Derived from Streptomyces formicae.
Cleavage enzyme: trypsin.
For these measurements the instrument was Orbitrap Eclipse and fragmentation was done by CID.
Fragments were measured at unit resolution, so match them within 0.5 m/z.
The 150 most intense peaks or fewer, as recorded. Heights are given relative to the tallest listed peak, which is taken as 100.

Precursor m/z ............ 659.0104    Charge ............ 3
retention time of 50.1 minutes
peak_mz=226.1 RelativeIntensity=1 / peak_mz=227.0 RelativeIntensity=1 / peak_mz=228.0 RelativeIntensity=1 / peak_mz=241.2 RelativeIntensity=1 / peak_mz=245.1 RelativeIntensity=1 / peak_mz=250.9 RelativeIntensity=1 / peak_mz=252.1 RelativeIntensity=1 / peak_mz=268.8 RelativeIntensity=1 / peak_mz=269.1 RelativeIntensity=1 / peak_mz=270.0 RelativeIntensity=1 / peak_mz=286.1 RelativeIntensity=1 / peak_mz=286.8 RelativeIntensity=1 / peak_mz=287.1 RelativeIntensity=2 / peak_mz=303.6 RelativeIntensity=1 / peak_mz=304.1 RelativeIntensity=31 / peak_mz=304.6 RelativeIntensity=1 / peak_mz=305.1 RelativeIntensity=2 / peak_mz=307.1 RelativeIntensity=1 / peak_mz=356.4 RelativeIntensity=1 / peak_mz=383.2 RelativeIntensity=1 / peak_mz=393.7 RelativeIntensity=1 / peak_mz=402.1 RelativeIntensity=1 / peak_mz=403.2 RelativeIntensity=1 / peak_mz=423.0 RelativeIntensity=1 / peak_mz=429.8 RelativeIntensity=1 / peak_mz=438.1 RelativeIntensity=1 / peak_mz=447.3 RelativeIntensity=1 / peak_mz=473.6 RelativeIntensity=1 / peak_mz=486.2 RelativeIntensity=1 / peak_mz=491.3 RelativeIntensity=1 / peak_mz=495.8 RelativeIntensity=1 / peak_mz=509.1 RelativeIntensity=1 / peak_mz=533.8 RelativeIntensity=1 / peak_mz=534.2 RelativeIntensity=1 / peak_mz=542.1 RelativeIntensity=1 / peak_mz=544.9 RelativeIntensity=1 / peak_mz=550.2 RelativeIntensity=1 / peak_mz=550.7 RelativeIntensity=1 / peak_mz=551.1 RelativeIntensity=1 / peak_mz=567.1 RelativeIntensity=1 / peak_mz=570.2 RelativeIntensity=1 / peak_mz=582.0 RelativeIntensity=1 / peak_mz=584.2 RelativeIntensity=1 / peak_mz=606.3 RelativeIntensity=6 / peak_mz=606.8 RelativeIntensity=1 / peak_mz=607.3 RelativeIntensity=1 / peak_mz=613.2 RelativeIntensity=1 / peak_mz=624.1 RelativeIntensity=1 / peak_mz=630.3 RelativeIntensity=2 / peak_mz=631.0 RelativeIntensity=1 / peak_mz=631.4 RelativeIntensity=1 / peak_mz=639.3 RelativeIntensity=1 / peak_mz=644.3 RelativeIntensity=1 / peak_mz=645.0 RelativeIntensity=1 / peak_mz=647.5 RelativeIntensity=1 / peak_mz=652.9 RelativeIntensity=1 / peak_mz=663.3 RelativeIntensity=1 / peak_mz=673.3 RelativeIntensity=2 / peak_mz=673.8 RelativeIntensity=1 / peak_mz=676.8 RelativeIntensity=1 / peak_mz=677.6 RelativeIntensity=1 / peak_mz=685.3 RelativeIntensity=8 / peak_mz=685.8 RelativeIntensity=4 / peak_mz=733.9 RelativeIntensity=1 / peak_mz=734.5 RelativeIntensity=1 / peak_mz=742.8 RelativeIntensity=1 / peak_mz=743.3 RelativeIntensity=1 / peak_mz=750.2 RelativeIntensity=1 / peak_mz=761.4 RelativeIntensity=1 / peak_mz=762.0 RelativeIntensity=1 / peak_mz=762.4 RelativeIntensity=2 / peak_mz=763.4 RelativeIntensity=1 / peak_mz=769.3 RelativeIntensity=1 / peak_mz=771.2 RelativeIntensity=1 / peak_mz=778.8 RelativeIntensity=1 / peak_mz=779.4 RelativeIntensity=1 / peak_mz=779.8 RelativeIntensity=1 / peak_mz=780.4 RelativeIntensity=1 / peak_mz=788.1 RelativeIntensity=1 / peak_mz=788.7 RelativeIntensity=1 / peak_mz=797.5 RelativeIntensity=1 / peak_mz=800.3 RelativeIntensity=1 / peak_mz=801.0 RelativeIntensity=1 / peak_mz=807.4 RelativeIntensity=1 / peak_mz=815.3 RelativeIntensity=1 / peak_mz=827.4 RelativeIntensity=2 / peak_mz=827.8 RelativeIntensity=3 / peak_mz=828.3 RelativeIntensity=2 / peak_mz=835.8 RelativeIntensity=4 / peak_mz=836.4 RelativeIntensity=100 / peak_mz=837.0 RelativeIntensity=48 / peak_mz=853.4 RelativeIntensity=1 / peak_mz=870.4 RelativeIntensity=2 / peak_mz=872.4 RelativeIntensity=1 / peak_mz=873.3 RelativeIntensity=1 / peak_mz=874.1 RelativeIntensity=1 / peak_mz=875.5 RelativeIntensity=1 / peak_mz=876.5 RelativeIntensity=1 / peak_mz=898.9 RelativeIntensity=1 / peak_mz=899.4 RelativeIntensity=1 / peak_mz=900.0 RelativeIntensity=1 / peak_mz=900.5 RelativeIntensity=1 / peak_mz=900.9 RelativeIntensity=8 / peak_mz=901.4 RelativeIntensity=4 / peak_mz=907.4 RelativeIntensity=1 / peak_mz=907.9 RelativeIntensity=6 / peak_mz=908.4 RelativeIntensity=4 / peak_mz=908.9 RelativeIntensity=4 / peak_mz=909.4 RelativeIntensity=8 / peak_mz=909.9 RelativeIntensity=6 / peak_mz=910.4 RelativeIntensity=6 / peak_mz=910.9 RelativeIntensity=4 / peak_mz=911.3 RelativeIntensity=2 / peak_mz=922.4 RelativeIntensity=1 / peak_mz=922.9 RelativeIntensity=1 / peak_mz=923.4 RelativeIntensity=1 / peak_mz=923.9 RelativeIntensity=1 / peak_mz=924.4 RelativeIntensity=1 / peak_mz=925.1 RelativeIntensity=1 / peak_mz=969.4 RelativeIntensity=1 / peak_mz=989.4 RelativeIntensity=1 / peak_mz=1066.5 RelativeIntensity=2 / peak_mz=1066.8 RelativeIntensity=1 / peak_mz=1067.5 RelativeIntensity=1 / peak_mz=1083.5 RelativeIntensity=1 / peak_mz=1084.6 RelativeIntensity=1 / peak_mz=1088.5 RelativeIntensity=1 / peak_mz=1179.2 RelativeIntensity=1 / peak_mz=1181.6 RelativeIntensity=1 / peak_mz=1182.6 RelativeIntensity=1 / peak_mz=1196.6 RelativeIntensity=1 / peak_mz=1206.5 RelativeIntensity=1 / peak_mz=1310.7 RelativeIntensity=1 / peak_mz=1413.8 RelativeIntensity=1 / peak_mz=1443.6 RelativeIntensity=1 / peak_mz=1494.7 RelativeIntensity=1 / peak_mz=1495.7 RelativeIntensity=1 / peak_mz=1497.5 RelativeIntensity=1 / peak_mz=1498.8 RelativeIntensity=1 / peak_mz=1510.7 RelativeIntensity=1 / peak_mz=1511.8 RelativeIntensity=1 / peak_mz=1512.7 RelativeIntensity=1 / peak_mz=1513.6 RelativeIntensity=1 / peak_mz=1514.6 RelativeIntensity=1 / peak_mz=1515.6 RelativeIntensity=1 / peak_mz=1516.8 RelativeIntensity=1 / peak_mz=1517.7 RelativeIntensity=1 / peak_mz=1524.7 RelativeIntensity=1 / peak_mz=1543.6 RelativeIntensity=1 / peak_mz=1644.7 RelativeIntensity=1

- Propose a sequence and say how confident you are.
    (tmtpro)-GEDGVLNVTRPNDER, firm

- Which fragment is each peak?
  836.4,b13²⁺
304.1,y2
900.9,b14²⁺
685.3,y12²⁺
606.3,b3
673.3,b10²⁺
762.4,b5
287.1,y2-NH3
763.4,b5 13C

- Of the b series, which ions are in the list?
  b3, b5, b10, b13 and b14.

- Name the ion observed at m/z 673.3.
  m/z 673.3 is b10²⁺: the first 10 residues (GEDGVLNVTR), charge 2+.

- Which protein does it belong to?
  Large ribosomal subunit protein uL6 (rplF, A0ABY3WJQ5), residues 46 to 60.

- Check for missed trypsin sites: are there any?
  No missed cleavages.